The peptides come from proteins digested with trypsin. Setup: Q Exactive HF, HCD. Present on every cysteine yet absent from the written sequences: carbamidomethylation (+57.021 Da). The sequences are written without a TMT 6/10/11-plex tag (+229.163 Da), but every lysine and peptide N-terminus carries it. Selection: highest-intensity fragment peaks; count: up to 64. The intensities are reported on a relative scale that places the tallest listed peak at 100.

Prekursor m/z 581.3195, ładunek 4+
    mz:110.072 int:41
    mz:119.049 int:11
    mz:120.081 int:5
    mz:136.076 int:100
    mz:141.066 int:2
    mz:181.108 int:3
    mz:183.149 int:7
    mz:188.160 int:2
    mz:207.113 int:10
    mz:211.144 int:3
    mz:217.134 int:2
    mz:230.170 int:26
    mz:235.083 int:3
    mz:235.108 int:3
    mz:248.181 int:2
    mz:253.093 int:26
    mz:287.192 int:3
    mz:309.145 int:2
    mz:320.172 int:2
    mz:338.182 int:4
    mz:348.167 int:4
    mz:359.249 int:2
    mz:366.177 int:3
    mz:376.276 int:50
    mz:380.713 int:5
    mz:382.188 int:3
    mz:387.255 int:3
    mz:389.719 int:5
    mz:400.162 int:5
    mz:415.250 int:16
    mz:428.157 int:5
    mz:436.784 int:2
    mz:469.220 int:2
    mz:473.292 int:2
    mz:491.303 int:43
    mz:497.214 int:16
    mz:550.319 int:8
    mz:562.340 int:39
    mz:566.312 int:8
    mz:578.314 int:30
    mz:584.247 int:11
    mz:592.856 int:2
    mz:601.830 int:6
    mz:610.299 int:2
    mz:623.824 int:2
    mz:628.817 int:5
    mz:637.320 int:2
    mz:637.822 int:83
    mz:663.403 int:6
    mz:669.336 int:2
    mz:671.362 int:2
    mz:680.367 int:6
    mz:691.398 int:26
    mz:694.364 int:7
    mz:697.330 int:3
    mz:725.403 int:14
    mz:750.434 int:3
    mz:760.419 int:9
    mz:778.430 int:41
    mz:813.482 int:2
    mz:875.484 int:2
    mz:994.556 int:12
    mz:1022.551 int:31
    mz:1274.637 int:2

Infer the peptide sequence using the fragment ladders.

With m/z 581.3195 and charge 4+, the precursor has a neutral mass of 2321.249 Da.

y-ion series, C-terminus onward, starting at 19.018 (water plus a proton):
y1 376.276: +357.258 = K(+229.16)
y2 491.303: +115.027 = D
y3 562.340: +71.037 = A
y4 725.403: +163.063 = Y
From the final y ion to the full peptide (MH+): 1596.85 = a gap that this step does not resolve

b series, read from the N-terminus, starting from a proton (1.007):
b1 287.192: +286.185 = G with the terminal +229.16
b2 415.250: +128.058 = Q
b3 578.314: +163.064 = Y
b4 691.398: +113.084 = L/I
b5 778.430: +87.032 = S
b6 875.484: +97.054 = P
b7 1022.551: +147.067 = F
b9 1274.637: +252.086 = a gap consistent with D + H

The complement of y 725.403 lies 323.22 from b 1274.637: a gap that this step does not resolve

So far the sequence reads GQYLSPF(252.086 Da)(323.22 Da)YADK, with masses in place of the unread parts. Mass does not tell L from I, so L stands for either.

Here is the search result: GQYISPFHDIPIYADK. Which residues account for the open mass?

HD weighs 252.086, for the gap of 252.086.
IPI weighs 323.221, for the gap of 323.22.
Total: 2321.246 Da calculated, 2321.249 Da from the precursor.

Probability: 99%
Peak identities: 110.072 -> Imm-H, 120.081 -> Imm-F, 136.076 -> Imm-Y, 183.149 -> int(IP-CO), 207.113 -> int(YA-CO), 211.144 -> int(IP), 230.170 -> cleaved tag, 235.108 -> int(YA), 253.093 -> int(HD), 287.192 -> b(1), 359.249 -> y(1)-NH3, 366.177 -> int(HDI), 376.276 -> y(1), 382.188 -> int(PFH), 387.255 -> a(2), 400.162 -> int(FHD), 415.250 -> b(2), 469.220 -> int(SPFH), 473.292 -> y(2)-H2O, 491.303 -> y(2), 497.214 -> int(PFHD), 550.319 -> a(3), 562.340 -> y(3), 578.314 -> b(3), 610.299 -> int(PFHDI), 628.817 -> b(9)-H2O++, 637.822 -> b(9)++, 663.403 -> a(4), 691.398 -> b(4), 694.364 -> b(10)++, 725.403 -> y(4), 750.434 -> a(5), 760.419 -> b(5)-H2O, 778.430 -> b(5), 875.484 -> b(6), 994.556 -> a(7), 1022.551 -> b(7), 1274.637 -> b(9)